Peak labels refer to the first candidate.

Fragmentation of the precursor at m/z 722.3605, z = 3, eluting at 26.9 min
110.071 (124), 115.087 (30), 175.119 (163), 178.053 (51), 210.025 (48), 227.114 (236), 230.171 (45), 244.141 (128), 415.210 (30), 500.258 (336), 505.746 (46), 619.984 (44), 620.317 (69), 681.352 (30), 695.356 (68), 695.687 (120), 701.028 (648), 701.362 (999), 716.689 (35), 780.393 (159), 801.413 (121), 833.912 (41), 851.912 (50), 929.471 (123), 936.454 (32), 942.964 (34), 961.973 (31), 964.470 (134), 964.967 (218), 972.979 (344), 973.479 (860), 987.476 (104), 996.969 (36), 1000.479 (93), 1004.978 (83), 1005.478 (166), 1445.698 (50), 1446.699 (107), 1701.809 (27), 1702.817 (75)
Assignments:
175.119 y1+
500.258 y4+
244.141 b2+
227.114 b2-NH3+
936.454 b13-H2O++
987.476 b14-NH3++
701.028 precursor-CH4SO+++
716.689 precursor-NH3+++
110.071 imm(H)
701.362 precursor-CH4SO+++ iso1
Rank 1: SRPGLC[Carbamidomethyl]HM[Oxidation]YK[TMTpro]DSHTR (prob. 0.30) or SRP[Oxidation]GLC[Carbamidomethyl]HMYK[TMTpro]DSHTR (prob. 0.25) or something else (prob. 0.45)
Positional isomers that this scan does not fully resolve.
Neutral mass: 2164.060 Da

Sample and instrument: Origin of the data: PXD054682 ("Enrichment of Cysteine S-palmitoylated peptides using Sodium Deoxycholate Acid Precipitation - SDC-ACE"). Organisms in this study: Acyrthosiphon pisum and Mus musculus. The sample: material: tissue membrane protein fraction (pooled TMT mix of six tissues); tmt channels: kidney, heart, brain, liver, brown adipose tissue, white adipose tissue (2 replicates each), tissue mixture; extract: SDC-ACE enriched de-palmitoylated peptides; method: TMTpro labelling, high pH RP fractionation, Orbitrap Exploris 480, HCD; fraction: high pH fraction 04. Proteins were subjected to digestion with trypsin. Ion dissociation was performed by HCD.